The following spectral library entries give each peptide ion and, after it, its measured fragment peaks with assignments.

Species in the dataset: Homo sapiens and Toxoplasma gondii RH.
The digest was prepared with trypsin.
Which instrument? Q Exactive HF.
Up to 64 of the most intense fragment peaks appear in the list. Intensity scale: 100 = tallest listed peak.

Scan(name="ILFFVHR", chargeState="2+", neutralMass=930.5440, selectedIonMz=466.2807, peakList=[(110.072,3.23,"immonium H"),(120.081,10.51,"immonium F"),(129.103,3.16),(130.087,1.75),(136.076,3.66),(143.115,1.24),(147.113,2.50),(155.082,2.06),(158.092,1.32,"y1-NH3"),(175.119,8.63,"y1"),(199.181,8.35,"a2"),(201.124,1.57),(210.026,1.27),(221.129,9.25),(223.156,1.14),(227.176,3.45,"b2"),(231.114,1.34),(233.165,3.60,"internal LF-CO"),(249.123,3.23),(249.160,1.29),(251.150,2.78),(252.146,1.32),(254.150,1.68),(261.160,1.39,"internal LF"),(267.151,2.70),(288.204,3.08),(295.150,5.55,"y2-NH3"),(312.179,4.03,"y2"),(385.255,1.13),(394.220,2.76,"y3-NH3"),(398.219,1.91),(408.233,2.94),(411.246,11.25,"y3"),(425.262,9.96),(425.691,4.44),(450.092,1.32),(457.261,1.93),(475.290,1.39),(488.195,4.19),(494.288,1.56),(499.225,1.76),(499.725,2.10),(503.286,1.73),(510.343,1.09),(513.351,4.68),(515.241,2.38),(526.256,1.79),(531.273,1.30,"internal FFVH"),(541.294,2.61,"y4-NH3"),(543.235,3.87),(549.748,2.76),(558.316,34.89,"y4"),(563.177,1.41),(607.363,3.44),(612.348,1.90),(626.397,3.19),(657.313,2.42),(688.353,9.03,"y5-NH3"),(702.377,2.68),(705.385,100.00,"y5"),(720.267,6.28),(737.290,50.93),(818.469,36.06,"y6"),(850.375,64.70)])
Confidence: 0.99

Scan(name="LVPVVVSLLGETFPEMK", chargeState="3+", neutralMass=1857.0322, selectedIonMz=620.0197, peakList=[(120.081,1.45,"immonium F"),(169.134,4.17,"internal VP-CO"),(185.165,8.61,"a2"),(187.072,1.16,"internal GE"),(197.129,7.42,"internal VP"),(213.160,2.87,"b2"),(221.129,1.01),(227.103,4.33,"internal PE"),(268.167,1.47),(270.109,1.46,"internal GET-H2O"),(278.154,9.01,"y2"),(282.182,1.42),(288.119,1.71,"internal GET"),(296.197,15.58,"internal VPV"),(358.144,4.59,"internal PEM"),(365.219,2.52),(367.272,3.09),(376.155,1.07),(379.235,6.28),(381.250,1.36),(383.234,2.00),(389.184,3.42,"y3-H2O"),(395.266,10.72,"internal VPVV"),(399.261,1.07,"internal VVSL"),(407.196,3.20,"y3"),(409.282,2.06,"b4"),(413.278,1.56,"internal VSLL"),(417.180,1.52),(454.304,1.01),(464.288,9.71),(468.229,1.39),(478.303,14.40),(482.299,10.43,"internal PVVVS"),(486.240,3.92,"y4-H2O"),(494.337,1.29),(496.314,3.02),(504.250,75.10,"y4"),(508.350,2.54,"b5"),(567.386,1.90),(577.372,21.42),(591.386,1.19),(595.383,12.74,"internal PVVVSL"),(607.419,2.55,"b6"),(633.309,2.78,"y5-H2O"),(643.272,1.61),(651.316,25.15,"y5"),(676.437,2.10,"b7-H2O"),(708.470,5.65),(752.366,32.52,"y6"),(863.399,3.36,"y7-H2O"),(881.408,14.34,"y7"),(920.422,17.74,"y8-H2O"),(938.430,100.00,"y8"),(1051.516,26.68,"y9"),(1251.626,20.34,"y11")])
Confidence: 0.99

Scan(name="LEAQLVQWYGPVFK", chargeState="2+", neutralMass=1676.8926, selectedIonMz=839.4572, peakList=[(120.081,4.86,"immonium F"),(200.104,6.11,"internal AQ"),(215.139,8.08,"a2"),(243.134,14.23,"b2"),(276.135,5.77),(294.181,10.18,"y2"),(313.187,7.99,"internal AQL"),(329.145,5.27,"internal EAQ"),(380.194,7.51),(389.219,4.74),(424.217,6.26,"b4-H2O"),(442.231,13.45,"b4"),(470.264,13.50),(490.306,19.39,"y4"),(524.221,5.63),(536.289,4.09),(547.327,54.55,"y5"),(555.317,5.42,"b5"),(565.310,7.61),(576.300,7.91),(603.292,4.45),(619.295,4.82),(633.293,5.41),(637.323,4.19),(647.315,7.56),(690.337,6.76),(710.389,43.93,"y6"),(713.338,4.35),(720.355,4.16),(722.354,4.55),(750.350,4.52),(756.388,4.64),(763.403,9.06),(775.433,35.73),(795.358,4.29),(801.391,5.50),(803.400,7.49),(823.369,22.21),(841.395,100.00),(846.417,10.61),(855.412,6.66),(861.422,5.50),(873.442,5.42),(876.441,7.06),(879.431,6.61,"y7-NH3"),(890.462,11.68),(896.465,59.06,"y7"),(900.440,6.07),(911.468,5.94),(925.583,6.27),(932.462,11.96),(947.486,33.16),(959.509,6.73),(1007.504,70.14,"y8-NH3"),(1024.530,61.31,"y8"),(1058.531,11.79),(1076.536,32.90),(1088.553,22.86),(1123.600,91.04,"y9"),(1144.589,16.85),(1187.614,22.31),(1236.674,35.40,"y10"),(1246.635,9.89),(1301.701,12.18)])
Confidence: 0.99